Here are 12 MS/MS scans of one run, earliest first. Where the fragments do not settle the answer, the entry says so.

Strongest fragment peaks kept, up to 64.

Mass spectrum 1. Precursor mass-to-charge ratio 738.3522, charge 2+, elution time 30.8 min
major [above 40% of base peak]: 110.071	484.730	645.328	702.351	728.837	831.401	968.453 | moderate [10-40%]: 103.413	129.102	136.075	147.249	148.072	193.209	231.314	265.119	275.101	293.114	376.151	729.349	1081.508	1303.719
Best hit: EYTLHEGPAASGSR as its M+1 isotope [90%]
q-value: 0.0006
Matched peaks: {"702.351": "y8", "831.401": "y9", "968.453": "y10", "110.071": "Imm-H", "728.837": "parent-H2O^2", "645.328": "y7", "484.730": "y10^2", "136.075": "Imm-Y", "293.114": "b2", "265.119": "a2", "376.151": "b3-H2O", "275.101": "b2-H2O"}

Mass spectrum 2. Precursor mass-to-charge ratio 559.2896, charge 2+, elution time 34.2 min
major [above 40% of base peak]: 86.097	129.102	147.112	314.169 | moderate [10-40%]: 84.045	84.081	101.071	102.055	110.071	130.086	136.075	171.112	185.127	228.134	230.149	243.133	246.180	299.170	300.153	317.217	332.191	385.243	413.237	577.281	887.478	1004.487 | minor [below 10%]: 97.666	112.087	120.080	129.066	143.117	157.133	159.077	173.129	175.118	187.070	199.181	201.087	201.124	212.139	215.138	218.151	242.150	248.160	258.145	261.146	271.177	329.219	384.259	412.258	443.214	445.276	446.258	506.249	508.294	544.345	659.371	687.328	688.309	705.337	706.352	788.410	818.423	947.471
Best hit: LGQ[Deamidated]LQAEETK [99%]
Error: -1.4 ppm
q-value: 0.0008
Matched peaks: {"129.102": "y1-H2O", "86.097": "Imm-L/I", "147.112": "y1", "84.081": "Imm-K-NH3", "130.086": "y1-NH3", "300.153": "b3", "171.112": "b2", "102.055": "Imm-E", "385.243": "a4", "230.149": "y2-H2O", "84.045": "Imm-E-H2O", "577.281": "y5", "413.237": "b4", "101.071": "Imm-Q", "1004.487": "y9", "143.117": "a2", "248.160": "y2", "818.423": "y7", "705.337": "y6", "688.309": "y6-NH3", "687.328": "y6-H2O", "947.471": "y8", "506.249": "y4"}

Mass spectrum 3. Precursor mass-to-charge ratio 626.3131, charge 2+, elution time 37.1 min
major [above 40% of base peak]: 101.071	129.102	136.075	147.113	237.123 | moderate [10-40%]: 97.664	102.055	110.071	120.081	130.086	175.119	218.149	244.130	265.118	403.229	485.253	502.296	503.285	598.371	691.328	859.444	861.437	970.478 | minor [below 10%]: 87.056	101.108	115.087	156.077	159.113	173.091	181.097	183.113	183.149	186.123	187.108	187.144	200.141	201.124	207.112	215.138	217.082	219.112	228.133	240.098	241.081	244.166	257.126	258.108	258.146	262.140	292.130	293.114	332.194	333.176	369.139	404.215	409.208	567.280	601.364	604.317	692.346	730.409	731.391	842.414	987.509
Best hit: TYQQQ[Deamidated]VVAN[Deamidated]AK [50%] or TYQQ[Deamidated]Q[Deamidated]VVANAK [30%] or TYQQ[Deamidated]QVVAN[Deamidated]AK [15%]
Matched peaks (first sequence): {"237.123": "a2", "129.102": "y1-H2O", "136.075": "Imm-Y", "101.071": "Imm-Q", "147.113": "y1", "218.149": "y2", "130.086": "y1-NH3", "859.444": "y8", "970.478": "y9-NH3", "265.118": "b2", "503.285": "y5", "987.509": "y9", "333.176": "y3", "201.124": "y2-NH3", "404.215": "y4", "258.108": "internal AN[Deamidated]A", "731.391": "y7", "567.280": "y10-NH3^2", "101.108": "Imm-K", "200.141": "y2-H2O"}

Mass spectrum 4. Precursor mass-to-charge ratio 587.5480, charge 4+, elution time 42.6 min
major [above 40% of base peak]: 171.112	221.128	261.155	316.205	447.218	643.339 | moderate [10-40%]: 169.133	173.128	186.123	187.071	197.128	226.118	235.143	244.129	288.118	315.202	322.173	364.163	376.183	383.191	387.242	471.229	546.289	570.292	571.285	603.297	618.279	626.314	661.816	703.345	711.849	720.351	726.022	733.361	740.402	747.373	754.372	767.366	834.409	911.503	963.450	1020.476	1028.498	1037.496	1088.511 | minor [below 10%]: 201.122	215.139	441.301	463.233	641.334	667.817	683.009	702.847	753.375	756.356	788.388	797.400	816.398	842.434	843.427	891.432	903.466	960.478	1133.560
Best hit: GIEANRVYTEGKGEAQPVADNK as its M+1 isotope [99%]
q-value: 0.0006
Matched peaks: {"643.339": "y6", "261.155": "y2", "447.218": "y4", "171.112": "b2", "383.191": "internal PVAD", "322.173": "y6^2", "169.133": "internal PV-CO", "186.123": "internal GK", "1028.498": "y10", "726.022": "y20^3", "226.118": "internal QP", "288.118": "internal TEG", "376.183": "y3", "197.128": "internal PV", "244.129": "y2-NH3", "187.071": "internal EG", "546.289": "y5", "740.402": "b7", "570.292": "y11-NH3^2", "626.314": "y6-NH3", "471.229": "internal EANR", "754.372": "y7-NH3", "641.334": "b6", "1133.560": "b10", "842.434": "y8", "683.009": "y19^3", "788.388": "b15^2", "903.466": "b8"}

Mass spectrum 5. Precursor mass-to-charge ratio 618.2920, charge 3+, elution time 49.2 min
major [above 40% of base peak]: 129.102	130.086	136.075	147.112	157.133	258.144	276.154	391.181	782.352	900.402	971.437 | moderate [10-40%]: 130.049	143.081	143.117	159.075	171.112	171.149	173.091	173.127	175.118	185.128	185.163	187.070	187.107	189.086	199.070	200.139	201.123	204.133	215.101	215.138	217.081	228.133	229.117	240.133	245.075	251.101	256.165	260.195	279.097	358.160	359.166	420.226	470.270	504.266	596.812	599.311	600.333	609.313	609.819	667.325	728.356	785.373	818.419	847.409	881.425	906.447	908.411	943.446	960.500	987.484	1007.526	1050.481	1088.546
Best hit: VVRDEEGDAVDYIN[Deamidated]EK as its M+1 isotope [90%]
Matched peaks: {"129.102": "y1-H2O", "136.075": "Imm-Y", "147.112": "y1", "276.154": "y2", "971.437": "b9", "391.181": "y3", "258.144": "y2-H2O", "782.352": "y6", "900.402": "b8", "130.086": "y1-NH3", "470.270": "b4", "881.425": "y7", "504.266": "y4", "667.325": "y5", "785.373": "b7", "201.123": "internal IN[Deamidated]-CO", "171.149": "a2", "358.160": "internal IN[Deamidated]E", "599.311": "b5", "245.075": "internal DE", "159.075": "internal EG-CO", "187.070": "internal EG", "217.081": "internal DE-CO", "728.356": "b6", "251.101": "internal DY-CO", "229.117": "internal IN[Deamidated]", "143.117": "internal AV-CO", "215.101": "internal VD", "187.107": "internal VD-CO", "171.112": "internal AV", "943.446": "a9", "279.097": "internal DY"}

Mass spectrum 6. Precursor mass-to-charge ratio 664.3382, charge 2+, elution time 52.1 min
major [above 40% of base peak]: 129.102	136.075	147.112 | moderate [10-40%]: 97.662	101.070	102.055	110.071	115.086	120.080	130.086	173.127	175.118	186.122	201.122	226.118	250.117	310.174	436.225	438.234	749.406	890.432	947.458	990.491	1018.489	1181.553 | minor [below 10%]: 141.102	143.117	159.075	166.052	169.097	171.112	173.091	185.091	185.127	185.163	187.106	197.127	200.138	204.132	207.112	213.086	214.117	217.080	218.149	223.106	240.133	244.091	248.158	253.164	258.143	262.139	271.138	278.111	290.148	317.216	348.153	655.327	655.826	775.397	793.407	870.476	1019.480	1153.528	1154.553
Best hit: IRN[Deamidated]VFGSN[Deamidated]GAYK [60%]
Matched peaks: {"136.075": "Imm-Y", "129.102": "y1-H2O", "147.112": "y1", "130.086": "y1-NH3", "120.080": "Imm-F", "890.432": "b8", "1018.489": "b10", "310.174": "y2", "990.491": "a10", "438.234": "y4", "1181.553": "b11", "947.458": "b9", "655.826": "parent-H2O^2 13C", "253.164": "b2-NH3", "655.327": "parent-H2O^2", "244.091": "internal N[Deamidated]GA"}

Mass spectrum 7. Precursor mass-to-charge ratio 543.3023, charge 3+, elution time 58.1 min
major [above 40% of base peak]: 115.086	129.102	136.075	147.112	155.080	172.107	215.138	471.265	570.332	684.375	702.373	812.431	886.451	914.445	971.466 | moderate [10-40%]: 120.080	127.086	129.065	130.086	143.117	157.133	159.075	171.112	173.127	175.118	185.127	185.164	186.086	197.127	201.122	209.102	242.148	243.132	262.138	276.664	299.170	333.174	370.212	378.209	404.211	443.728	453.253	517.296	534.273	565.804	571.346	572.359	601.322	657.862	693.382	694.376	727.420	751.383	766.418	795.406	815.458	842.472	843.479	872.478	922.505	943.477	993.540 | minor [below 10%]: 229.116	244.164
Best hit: RAAATVNAGLGQLAADK as its M+1 isotope [99%]
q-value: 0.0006
Matched peaks: {"129.102": "y1-H2O", "702.373": "y7", "812.431": "b9", "684.375": "b7", "147.112": "y1", "471.265": "b5", "570.332": "b6", "872.478": "y9", "130.086": "y1-NH3", "795.406": "b9-NH3", "453.253": "b5-H2O", "404.211": "y4", "517.296": "y5", "262.138": "y2", "333.174": "y3", "815.458": "y8", "378.209": "b8^2", "299.170": "internal LGQ", "276.664": "b6-H2O^2", "242.148": "internal AGL"}

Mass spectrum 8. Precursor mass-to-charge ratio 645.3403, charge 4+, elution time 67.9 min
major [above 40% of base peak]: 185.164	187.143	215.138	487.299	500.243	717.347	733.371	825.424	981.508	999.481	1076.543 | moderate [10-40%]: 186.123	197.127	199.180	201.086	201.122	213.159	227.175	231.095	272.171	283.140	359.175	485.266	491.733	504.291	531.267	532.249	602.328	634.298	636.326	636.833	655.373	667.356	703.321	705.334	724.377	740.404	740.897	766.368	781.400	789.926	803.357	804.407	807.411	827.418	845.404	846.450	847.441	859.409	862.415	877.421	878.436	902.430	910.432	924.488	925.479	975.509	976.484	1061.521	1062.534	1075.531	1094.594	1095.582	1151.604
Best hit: RTFVYGTVGIGKAEVPGQDN[Deamidated]SKPR as its M+1 isotope [90%]
Matched peaks: {"717.347": "y6", "999.481": "y9", "500.243": "y9^2", "825.424": "b7", "733.371": "y14-H2O^2", "487.299": "y4", "981.508": "b9", "902.430": "y8", "504.291": "b4", "602.328": "y5", "186.123": "internal GK", "201.122": "internal TV", "740.404": "b14^2", "1094.594": "b10", "807.411": "b7-H2O", "924.488": "b8", "827.418": "y16^2", "667.356": "b5", "789.926": "b15^2", "724.377": "b6", "197.127": "internal VP", "272.171": "y2", "283.140": "internal PGQ", "491.733": "y9-NH3^2", "201.086": "internal AE", "1151.604": "b11", "845.404": "y7", "359.175": "y6^2"}

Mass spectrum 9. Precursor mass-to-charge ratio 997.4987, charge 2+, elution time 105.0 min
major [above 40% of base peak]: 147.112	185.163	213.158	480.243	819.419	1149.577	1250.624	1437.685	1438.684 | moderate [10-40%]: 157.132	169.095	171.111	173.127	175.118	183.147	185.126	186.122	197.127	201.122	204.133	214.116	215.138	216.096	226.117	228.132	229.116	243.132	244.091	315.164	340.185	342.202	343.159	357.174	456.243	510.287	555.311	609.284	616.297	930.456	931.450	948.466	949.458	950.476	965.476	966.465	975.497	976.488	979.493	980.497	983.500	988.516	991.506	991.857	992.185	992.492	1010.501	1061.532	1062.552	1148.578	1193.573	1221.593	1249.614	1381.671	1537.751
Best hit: VLENVGMTSIEPIEFEGK as its M+2 isotope [90%]
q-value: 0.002
Matched peaks: {"819.419": "y7", "1438.684": "y13 13C", "185.163": "a2", "213.158": "b2", "147.112": "y1", "1250.624": "y11 13C", "1149.577": "y10 13C", "1437.685": "y13", "480.243": "y4", "456.243": "b4", "1148.578": "y10", "204.133": "y2", "609.284": "y5", "948.466": "y8", "1249.614": "y11", "342.202": "b3", "357.174": "internal LEN", "931.450": "b9", "555.311": "b5", "340.185": "internal IEP", "343.159": "internal ENV", "930.456": "y8-H2O", "315.164": "y3-H2O", "186.122": "y2-H2O", "616.297": "internal PIEFE"}

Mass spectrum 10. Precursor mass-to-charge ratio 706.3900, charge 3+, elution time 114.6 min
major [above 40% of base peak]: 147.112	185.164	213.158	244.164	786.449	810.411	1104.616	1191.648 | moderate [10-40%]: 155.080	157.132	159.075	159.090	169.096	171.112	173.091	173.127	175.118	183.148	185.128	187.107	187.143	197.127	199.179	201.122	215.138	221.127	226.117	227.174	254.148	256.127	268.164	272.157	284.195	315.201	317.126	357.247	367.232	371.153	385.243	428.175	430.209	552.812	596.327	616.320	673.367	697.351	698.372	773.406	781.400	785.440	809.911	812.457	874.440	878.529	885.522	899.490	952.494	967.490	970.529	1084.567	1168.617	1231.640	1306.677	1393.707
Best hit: IVATLGPASN[Deamidated]SPEMLARLFK as its M+1 isotope [85%]
Matched peaks: {"185.164": "a2", "1104.616": "y9", "1191.648": "y10", "213.158": "b2", "810.411": "y15^2 13C", "147.112": "y1", "809.911": "y15^2", "781.400": "y14^2", "1306.677": "y11", "367.232": "b4-H2O", "284.195": "b3", "1393.707": "y12", "157.132": "internal LA-CO", "155.080": "internal GP", "169.096": "internal PA", "596.327": "y10^2", "268.164": "internal LGP", "254.148": "internal VAT-H2O", "215.138": "internal TL", "171.112": "internal VA", "187.143": "internal TL-CO", "185.128": "internal LA", "226.117": "internal GPA", "697.351": "y12^2", "878.529": "y7", "371.153": "internal PASN[Deamidated]", "552.812": "y9^2", "357.247": "a4", "173.091": "internal AT", "197.127": "internal TL-H2O", "385.243": "b4", "952.494": "y18^2", "272.157": "internal VAT", "159.075": "internal AS", "256.127": "internal PAS"}

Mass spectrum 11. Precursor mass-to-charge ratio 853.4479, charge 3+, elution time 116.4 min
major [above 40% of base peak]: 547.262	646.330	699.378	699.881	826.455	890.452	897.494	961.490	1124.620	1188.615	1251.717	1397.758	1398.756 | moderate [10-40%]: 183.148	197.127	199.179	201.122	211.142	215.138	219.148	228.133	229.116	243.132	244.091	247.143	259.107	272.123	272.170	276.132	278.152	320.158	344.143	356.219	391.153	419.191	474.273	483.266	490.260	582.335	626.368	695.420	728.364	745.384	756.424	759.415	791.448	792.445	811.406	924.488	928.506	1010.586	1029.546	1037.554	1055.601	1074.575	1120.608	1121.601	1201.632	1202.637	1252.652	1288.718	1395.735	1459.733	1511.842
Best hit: FQDQGN[Deamidated]LEIIPVTATHGFLPVMK as its M+2 isotope [45%] or FQDQGNLEIIPVTATHGFLPVMK as its M+3 isotope [30%] or FQDQ[Deamidated]GNLEIIPVTATHGFLPVMK as its M+2 isotope [10%]
Matched peaks (first sequence): {"1398.756": "y13 13C", "1397.758": "y13", "699.881": "y13^2 13C", "699.378": "y13^2", "276.132": "b2", "474.273": "y4", "1074.575": "y20-H2O^2", "1202.637": "y11 13C", "928.506": "y8", "278.152": "y2", "1201.632": "y11", "792.445": "y7 13C", "259.107": "b2-NH3", "791.448": "y7", "1029.546": "y9", "391.153": "b3"}

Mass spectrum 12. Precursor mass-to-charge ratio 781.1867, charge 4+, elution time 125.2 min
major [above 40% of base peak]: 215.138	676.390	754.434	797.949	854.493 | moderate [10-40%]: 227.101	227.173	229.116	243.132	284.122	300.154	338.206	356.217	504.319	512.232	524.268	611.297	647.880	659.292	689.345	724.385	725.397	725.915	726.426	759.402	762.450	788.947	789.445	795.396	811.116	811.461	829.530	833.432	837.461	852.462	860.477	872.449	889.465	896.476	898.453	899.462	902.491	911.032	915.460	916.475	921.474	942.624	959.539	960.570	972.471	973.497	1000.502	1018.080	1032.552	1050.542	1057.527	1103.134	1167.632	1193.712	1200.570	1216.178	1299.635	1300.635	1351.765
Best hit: EILADFPEGLDVLISGVGTGGHLSGVARVLK as its M+2 isotope [99%]
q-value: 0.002
Matched peaks: {"797.949": "y17^2", "854.493": "y18^2", "754.434": "y16^2", "676.390": "y14^2", "215.138": "a2", "512.232": "internal PEGLD", "911.032": "y19^2", "243.132": "b2", "1200.570": "b11", "829.530": "y8", "300.154": "internal LAD", "811.116": "y25^3", "1018.080": "y21^2", "338.206": "b3-H2O", "789.445": "y17-NH3^2", "524.268": "b5-H2O", "689.345": "b6", "960.570": "y20^2", "1300.635": "b12 13C", "227.101": "internal PE", "229.116": "internal LD", "725.915": "y15^2", "1299.635": "b12", "1351.765": "y14", "1216.178": "y25^2", "284.122": "internal PEG", "788.947": "y17-H2O^2", "1103.134": "y23^2", "1193.712": "y12", "972.471": "b9", "227.173": "internal IL", "356.217": "b3", "611.297": "internal PEGLDV", "647.880": "y13^2"}

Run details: The digestion used trypsin. For these measurements the instrument was Q Exactive Plus and fragmentation was done by HCD.